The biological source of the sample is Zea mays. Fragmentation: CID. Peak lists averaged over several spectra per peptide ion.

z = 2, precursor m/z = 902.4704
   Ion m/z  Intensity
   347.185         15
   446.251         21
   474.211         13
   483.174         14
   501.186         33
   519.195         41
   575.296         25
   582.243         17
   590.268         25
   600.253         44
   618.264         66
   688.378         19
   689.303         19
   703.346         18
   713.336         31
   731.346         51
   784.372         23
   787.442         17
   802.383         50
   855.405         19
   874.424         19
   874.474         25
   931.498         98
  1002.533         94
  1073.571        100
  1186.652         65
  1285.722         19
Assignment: GSSESAVLAAGSVIEVAEK, firm, 99%
PTMs: none
Molecular formula: C76H130N20O30
Explained intensity: 92%
Residues whose order the peaks leave open: G1-A6, A17-K19
Matched peaks: y3 347.185, y4 446.251, b6-H2O 501.186, b6 519.195, y5 575.296, a7 590.268, b7-H2O 600.253, b7 618.264, y6 688.378, a8 703.346, b8-H2O 713.336, b8 731.346, b9-H2O 784.372, y7 787.442, b9 802.383, b10-H2O 855.405, y8 874.474, y9 931.498, y10 1002.533, y11 1073.571, y12 1186.652, y13 1285.722